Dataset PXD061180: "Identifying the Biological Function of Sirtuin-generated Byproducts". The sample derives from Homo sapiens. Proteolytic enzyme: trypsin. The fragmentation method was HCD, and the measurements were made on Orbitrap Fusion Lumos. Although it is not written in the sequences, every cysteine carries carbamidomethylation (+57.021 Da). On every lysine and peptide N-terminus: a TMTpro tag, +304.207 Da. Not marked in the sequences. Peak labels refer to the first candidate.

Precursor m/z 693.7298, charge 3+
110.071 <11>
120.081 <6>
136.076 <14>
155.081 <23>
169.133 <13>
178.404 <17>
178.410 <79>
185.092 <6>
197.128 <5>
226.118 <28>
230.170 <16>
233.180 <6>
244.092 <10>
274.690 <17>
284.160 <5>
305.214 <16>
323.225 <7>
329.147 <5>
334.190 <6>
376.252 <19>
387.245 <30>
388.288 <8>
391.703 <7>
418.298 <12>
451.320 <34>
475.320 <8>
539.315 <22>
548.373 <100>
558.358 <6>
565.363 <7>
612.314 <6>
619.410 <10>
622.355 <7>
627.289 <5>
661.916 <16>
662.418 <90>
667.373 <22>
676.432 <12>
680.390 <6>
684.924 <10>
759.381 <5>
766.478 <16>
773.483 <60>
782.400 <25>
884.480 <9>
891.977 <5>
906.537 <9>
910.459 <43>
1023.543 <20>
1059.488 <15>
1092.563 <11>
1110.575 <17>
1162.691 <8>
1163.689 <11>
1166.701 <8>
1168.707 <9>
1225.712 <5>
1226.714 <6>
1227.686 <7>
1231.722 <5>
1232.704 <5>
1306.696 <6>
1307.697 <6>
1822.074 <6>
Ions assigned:
451.32	y1 +K
548.37	y2 +P
274.69	y2 2+
619.41	y3 +A
676.43	y4 +G
773.48	y5 +P
387.25	y5 2+
376.25	b1 +A
539.32	b2 +Y
667.37	b3 +Q
782.40	b4 +D
910.46	b5 +Q
1023.54	b6 +I
1110.58	b7 +S
1306.70	b9 +PV
1092.56	b7-H2O
155.08	int PG
169.13	int PV-CO
185.09	int SP
197.13	int PV
226.12	int PGA
244.09	int QD
284.16	int SPV
136.08	imm(Y)
305.21	intact tag
1307.70	b9 iso1
Peptide call: AYQDQISPVPGAPK
Confidence in the match: very high, 99%
Formula: C82[13C]14H153N19[15N]4O27
Share of listed intensity explained: 55%
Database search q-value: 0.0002
Protein match: Myocardin-related transcription factor A (MRTFA, Q969V6)
Organism: Homo sapiens
Residues the ladder does not order: P8-V9